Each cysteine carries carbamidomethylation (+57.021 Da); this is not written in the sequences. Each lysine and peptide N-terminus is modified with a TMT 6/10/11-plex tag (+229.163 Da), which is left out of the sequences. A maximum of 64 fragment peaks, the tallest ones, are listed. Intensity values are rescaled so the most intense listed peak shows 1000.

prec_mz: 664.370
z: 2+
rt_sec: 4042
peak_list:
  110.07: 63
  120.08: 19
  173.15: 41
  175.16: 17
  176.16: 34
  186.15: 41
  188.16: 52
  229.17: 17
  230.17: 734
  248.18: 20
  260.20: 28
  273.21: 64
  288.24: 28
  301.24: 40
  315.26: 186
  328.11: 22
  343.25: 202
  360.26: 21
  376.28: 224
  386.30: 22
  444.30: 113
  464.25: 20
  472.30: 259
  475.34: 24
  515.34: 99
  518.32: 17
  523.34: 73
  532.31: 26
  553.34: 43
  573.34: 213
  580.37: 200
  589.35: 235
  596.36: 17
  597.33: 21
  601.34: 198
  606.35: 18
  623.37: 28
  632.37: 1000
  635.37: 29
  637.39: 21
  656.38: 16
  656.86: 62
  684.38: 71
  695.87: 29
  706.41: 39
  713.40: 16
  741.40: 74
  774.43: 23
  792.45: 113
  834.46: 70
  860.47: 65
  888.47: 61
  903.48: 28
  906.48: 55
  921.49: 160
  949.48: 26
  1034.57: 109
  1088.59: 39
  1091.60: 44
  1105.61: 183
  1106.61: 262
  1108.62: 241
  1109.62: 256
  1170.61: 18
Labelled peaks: 376.28 y1 +K, 523.34 y2 +F, 580.37 y3 +G, 343.25 b1 +L, 472.30 b2 +E, 601.34 b3 +E, 792.45 y5-CH4SO, 921.49 y6-CH4SO, 684.38 b4-CH4SO, 741.40 b5-CH4SO, 888.47 b6-CH4SO, 315.26 a1, 444.30 a2, 573.34 a3, 632.37 precursor-CH4SO^2+, 120.08 Imm-F, 230.17 intact tag
Leading candidate: LEEM(+15.99)GFK
Posterior probability: 95%
Monoisotopic mass: 1326.7259 Da | Intensity explained: 59% | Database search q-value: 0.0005 | Measured neutral mass: 1326.725 Da

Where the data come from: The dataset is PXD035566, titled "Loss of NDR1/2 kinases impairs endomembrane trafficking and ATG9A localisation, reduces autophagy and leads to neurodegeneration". This one is from Mus musculus. Conditions of this sample: strain: C57BL/6J background; material: hippocampus; time: postnatal day 20; extract: total proteome (phospho-enrichment flow-through), high-pH reversed-phase fraction; tmt mix: 5 control and 5 Ndr1/2 double knockout hippocampi; fraction: high-pH fraction 4. Digest: trypsin. Fragment spectra were generated by HCD and measured on Orbitrap Eclipse.